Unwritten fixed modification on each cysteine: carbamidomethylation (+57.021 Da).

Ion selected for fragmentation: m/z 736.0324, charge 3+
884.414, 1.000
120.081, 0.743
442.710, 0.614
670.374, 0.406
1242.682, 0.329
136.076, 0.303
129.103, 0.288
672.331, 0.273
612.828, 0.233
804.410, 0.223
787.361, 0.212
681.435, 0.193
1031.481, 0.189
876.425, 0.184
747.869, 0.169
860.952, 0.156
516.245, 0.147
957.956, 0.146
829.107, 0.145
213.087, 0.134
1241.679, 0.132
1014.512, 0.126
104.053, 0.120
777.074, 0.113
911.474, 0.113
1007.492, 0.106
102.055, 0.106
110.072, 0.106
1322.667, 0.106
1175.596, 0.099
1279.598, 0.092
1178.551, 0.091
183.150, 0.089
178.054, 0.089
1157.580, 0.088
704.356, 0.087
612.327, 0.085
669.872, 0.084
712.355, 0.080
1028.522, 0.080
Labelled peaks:
y6	672.331
y7 +D	787.361
y8 +P	884.414
y8++	442.710
y9 +F	1031.481
y9++	516.245
y10 +F	1178.551
y11 +T	1279.598
y12++ +K	704.356
y13++ +S	747.869
y14++ +L	804.410
y15++ +L	860.952
y16++ +T	911.474
b7	712.355
b10 +SKT	1028.522
b11 +F	1175.596
b12 +F	1322.667
b11-H2O	1157.580
int. PD	213.087
immonium E	102.055
immonium F	120.081
Proposed sequence: DGPDTLLSKTFFPDGEDRPV - 0.99
Modifications: none
Elemental formula: C98H148N24O34
Calculated monoisotopic mass: 2205.0590 Da
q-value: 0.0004
From protein: Peptide YY (PYY, P10082)
Position in protein: 68-87
Precursor neutral mass: 2205.075 Da
Residues the ladder does not order: D1-D4, G15-V20

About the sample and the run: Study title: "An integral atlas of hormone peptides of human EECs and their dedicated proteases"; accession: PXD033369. Sample source (organism): Homo sapiens. Experimental condition: genotype: wild type. Protease used: trypsin. Mass spectrometer: Orbitrap Exploris 480.